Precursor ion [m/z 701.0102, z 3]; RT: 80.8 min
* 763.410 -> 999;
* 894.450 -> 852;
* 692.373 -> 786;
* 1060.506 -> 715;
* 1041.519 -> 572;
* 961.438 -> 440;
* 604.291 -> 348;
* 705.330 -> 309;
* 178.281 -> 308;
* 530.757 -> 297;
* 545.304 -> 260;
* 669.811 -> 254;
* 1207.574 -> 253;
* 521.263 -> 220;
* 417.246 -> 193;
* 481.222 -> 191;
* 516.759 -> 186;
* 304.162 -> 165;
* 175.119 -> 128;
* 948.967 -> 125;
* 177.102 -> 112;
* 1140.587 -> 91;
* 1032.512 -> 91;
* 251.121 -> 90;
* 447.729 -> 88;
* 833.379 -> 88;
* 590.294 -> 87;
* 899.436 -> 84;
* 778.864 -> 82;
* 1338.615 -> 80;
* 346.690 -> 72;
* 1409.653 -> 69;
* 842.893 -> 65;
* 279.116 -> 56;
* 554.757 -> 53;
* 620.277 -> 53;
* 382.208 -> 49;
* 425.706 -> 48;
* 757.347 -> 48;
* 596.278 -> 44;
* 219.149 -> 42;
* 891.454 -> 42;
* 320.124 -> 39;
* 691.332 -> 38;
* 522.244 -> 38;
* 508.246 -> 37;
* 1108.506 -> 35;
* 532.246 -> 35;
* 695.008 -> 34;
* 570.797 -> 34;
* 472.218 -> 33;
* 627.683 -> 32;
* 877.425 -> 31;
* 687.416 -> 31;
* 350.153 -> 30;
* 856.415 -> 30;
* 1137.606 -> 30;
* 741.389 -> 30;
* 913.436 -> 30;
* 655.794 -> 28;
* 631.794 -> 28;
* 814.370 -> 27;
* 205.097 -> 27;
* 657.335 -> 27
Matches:
* GFDLRDEQVFMAFQLER (prob. 0.99)
Modifications: none
Elemental formula: C94H141N25O28S
Calculated monoisotopic mass: 2100.0099 Da
Precursor error: -0.5 ppm
Bond coverage: 12 of 16
Protein: Probable ATP-dependent helicase YpvA (ypvA, P50831)
Organism: Bacillus subtilis
Measured neutral mass: 2100.009 Da
Order not fixed by the main ion series: G1-F2, L4-E7
Matched peaks: y1 (175.119); y2 (304.162); y3 (417.246); y4 (545.304); y5 (692.373); y5²⁺ (346.690); y6 (763.410); y6²⁺ (382.208); y7 (894.450); y7²⁺ (447.729); y8 (1041.519); y8²⁺ (521.263); y9 (1140.587); y9²⁺ (570.797); y14²⁺ (891.454); y15²⁺ (948.967); b2 (205.097); b3 (320.124); b7 (833.379); b8 (961.438); b8²⁺ (481.222); b9 (1060.506); b9²⁺ (530.757); b10 (1207.574); b10²⁺ (604.291); b11 (1338.615); b11²⁺ (669.811); b12 (1409.653); b12²⁺ (705.330); b13²⁺ (778.864); b14²⁺ (842.893); b15²⁺ (899.436); y7-NH3 (877.425); b8-H2O²⁺ (472.218); b9-NH3²⁺ (522.244); a2 (177.102); a9 (1032.512); p-H2O³⁺ (695.008); internal FM-CO (251.121); internal FM (279.116); internal FMA (350.153)

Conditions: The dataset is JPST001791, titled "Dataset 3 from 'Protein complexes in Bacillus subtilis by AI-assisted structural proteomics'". The sample derives from Bacillus subtilis subsp. subtilis str. 168. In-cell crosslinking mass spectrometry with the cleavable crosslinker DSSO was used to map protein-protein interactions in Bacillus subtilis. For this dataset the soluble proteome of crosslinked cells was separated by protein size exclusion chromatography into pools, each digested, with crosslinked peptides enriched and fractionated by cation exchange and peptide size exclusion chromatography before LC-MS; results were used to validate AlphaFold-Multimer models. Cells crosslinked in suspension with DSSO, lysed; soluble proteome fractionated by protein SEC into pools; tryptic digestion; crosslinked peptides enriched by SCX and separated by peptide SEC; Orbitrap Fusion Lumos or Q Exactive HF LC-MS/MS. Sample conditions: strain: 168; material: cells, soluble proteome; treatment: in-cell crosslinking with DSSO; extract: crosslinked peptides enriched by cation exchange and size exclusion chromatography. Cleavage enzyme: trypsin. Acquisition instrument: Orbitrap Fusion Lumos.